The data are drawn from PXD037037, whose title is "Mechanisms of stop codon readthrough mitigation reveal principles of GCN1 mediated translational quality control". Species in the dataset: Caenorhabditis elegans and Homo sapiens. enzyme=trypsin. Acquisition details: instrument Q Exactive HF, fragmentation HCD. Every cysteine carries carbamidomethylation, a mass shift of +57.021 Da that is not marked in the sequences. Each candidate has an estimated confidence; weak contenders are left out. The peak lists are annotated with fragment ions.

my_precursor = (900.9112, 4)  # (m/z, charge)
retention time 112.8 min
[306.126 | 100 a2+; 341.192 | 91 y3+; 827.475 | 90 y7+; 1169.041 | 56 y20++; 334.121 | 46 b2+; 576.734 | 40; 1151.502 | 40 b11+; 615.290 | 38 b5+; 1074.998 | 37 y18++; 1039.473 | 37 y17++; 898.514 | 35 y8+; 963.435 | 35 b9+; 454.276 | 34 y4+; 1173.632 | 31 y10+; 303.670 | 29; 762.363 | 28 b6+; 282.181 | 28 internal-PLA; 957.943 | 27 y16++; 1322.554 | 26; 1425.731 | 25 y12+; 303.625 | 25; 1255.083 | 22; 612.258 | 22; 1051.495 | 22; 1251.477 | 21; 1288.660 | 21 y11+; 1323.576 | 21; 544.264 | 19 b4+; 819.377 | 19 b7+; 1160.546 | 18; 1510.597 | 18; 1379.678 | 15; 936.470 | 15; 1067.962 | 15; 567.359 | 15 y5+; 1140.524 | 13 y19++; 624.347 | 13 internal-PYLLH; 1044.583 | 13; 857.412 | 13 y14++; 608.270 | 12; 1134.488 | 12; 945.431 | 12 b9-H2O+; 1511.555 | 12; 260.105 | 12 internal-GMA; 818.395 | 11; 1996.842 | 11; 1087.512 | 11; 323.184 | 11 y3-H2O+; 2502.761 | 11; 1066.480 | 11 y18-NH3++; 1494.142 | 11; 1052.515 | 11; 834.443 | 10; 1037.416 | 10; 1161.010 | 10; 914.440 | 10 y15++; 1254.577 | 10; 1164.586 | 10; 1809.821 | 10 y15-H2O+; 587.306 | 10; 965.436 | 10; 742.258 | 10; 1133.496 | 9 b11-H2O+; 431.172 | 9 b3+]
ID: M(+15.99)WPLAFGSGMGLGMAYSNCQHDFQAPYLLHGK
Estimated probability: 0.99
Other candidates: n/a
Mods: oxidation on M1
Calculated monoisotopic mass: 3599.6247 Da
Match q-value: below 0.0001